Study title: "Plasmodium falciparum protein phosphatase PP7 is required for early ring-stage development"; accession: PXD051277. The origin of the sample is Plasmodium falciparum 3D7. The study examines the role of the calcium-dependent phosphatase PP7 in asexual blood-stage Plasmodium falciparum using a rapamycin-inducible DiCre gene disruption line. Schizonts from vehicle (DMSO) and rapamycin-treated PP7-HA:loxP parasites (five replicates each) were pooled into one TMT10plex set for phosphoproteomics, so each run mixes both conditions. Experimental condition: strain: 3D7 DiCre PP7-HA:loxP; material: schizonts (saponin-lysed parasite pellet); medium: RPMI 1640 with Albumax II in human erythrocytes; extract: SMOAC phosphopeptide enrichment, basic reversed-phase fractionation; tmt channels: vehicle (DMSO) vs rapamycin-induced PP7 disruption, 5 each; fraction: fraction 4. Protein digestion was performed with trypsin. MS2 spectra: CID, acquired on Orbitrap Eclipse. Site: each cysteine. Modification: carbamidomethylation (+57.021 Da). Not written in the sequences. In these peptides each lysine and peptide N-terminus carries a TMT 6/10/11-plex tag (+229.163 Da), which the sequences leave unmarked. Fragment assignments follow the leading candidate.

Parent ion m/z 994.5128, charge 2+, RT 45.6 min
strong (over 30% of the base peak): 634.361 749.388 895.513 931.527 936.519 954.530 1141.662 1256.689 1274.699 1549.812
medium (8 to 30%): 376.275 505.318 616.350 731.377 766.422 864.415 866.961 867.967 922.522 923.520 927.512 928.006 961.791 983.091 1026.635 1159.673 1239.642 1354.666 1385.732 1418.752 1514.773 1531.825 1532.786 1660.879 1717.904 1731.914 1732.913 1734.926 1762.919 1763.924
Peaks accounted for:
376.28	y1 +K
505.32	y2 +E
634.36	y3 +E
749.39	y4 +D
864.42	y5 +D
1239.64	b6
1354.67	b7 +D
616.35	y3-H2O
731.38	y4-H2O
1418.75	y8-H3PO4
1531.83	y9-H3PO4
766.42	y9-H3PO4^2
1026.64	b5-H3PO4
1141.66	b6-H3PO4
1256.69	b7-H3PO4
1385.73	b8-H3PO4
1514.77	b9-H3PO4
Peptide call: EINKT[+79.9663]DDEEK 99%
Formula: C73[13C]12H142N16[15N]3O32P; Calculated mass: 1987.0120 Da; Bonds covered: 5 of 9; Precursor neutral mass: 1987.011 Da